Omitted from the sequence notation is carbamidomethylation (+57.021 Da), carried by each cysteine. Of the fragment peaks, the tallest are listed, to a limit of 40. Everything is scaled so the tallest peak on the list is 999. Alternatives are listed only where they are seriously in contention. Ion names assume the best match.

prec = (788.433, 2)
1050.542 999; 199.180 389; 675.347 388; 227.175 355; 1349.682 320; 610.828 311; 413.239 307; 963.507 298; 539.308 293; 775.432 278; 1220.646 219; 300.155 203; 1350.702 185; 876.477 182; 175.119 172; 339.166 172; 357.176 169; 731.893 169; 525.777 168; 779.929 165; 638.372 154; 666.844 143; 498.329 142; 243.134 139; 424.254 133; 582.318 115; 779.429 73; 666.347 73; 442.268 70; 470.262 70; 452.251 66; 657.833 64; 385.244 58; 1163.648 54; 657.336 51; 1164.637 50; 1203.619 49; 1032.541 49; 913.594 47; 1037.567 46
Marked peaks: 175.119 [y1 +R] | 539.308 [y4 +NHL] | 638.372 [y5 +V] | 775.432 [y6 +H] | 876.477 [y7 +T] | 963.507 [y8 +S] | 1050.542 [y9 +S] | 525.777 [y9 2+] | 582.318 [y10 2+ +I] | 1220.646 [y11 +G] | 610.828 [y11 2+] | 1349.682 [y12 +E] | 675.347 [y12 2+] | 731.893 [y13 2+ +L] | 227.175 [b2 +LL] | 413.239 [b4 +EG] | 1037.567 [b10] | 1032.541 [y9-H2O] | 1203.619 [y11-NH3] | 666.347 [y12-H2O 2+] | 666.844 [y12-NH3 2+] | 199.180 [a2] | 385.244 [a4] | 779.429 [precursor-H2O 2+] | 779.929 [precursor-NH3 2+] | 243.134 [int. LE] | 300.155 [int. LEG]
Interpretation: LLEGISSTHVNHLR
Chance of being right: 99%
Modifications: none
Explained intensity: 83%
Bonds covered: 11 of 13
Source protein: Endophilin-B2 (SH3GLB2, Q9NR46)
Taxon: Homo sapiens
Residues the ladder does not order: N11-L13

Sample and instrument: Taxon: Homo sapiens. Conditions of this sample: run type: fraction series; strain: MHCC97H; material: cells; health: hepatocellular carcinoma; method: Q Exactive, data-dependent LC-MS/MS; fraction: fraction 12. Fragmented by HCD.